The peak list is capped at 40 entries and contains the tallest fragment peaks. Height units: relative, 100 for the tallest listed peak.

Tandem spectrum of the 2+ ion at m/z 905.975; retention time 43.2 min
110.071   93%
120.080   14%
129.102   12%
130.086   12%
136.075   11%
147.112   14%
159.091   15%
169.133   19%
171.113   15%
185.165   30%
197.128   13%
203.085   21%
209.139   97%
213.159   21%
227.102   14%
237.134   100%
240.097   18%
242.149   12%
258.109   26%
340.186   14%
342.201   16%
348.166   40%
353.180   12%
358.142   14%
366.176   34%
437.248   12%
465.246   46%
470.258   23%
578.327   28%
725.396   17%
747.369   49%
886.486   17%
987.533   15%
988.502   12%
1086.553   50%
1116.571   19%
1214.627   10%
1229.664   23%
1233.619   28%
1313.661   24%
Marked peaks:
- 147.112: y1 +K
- 747.369: y7
- 1086.553: y10 +PLE
- 1233.619: y11 +F
- 237.134: b2 +HV
- 366.176: b3 +E
- 465.246: b4 +V
- 578.327: b5 +I
- 725.396: b6 +F
- 129.102: y1-18
- 130.086: y1-17
- 348.166: b3-18
- 209.139: a2
- 437.248: a4
- 185.165: internal VI-28
- 213.159: internal VI
- 227.102: internal EP
- 340.186: internal PLE
- 342.201: internal EVI
- 358.142: internal EPM
- 110.071: immonium H
- 120.080: immonium F
Hits:
1. HVEVIFPLEPMETAAK [0.90]
Mods: none
Formula: C83H131N19O24S
Cleavages seen: 7 of 15
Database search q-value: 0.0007
Stretches of unproven order: H1-V2, P7-E9, P10-A15

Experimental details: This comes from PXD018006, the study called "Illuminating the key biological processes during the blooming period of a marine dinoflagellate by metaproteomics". Organism of origin: Prorocentrum donghaiense. Experimental condition: material: cells (field phytoplankton); setting: coastal sea, dinoflagellate bloom area; extract: tryptic peptides, high-pH reversed-phase fraction. enzyme=trypsin. Data were collected with HCD fragmentation on Q Exactive HF.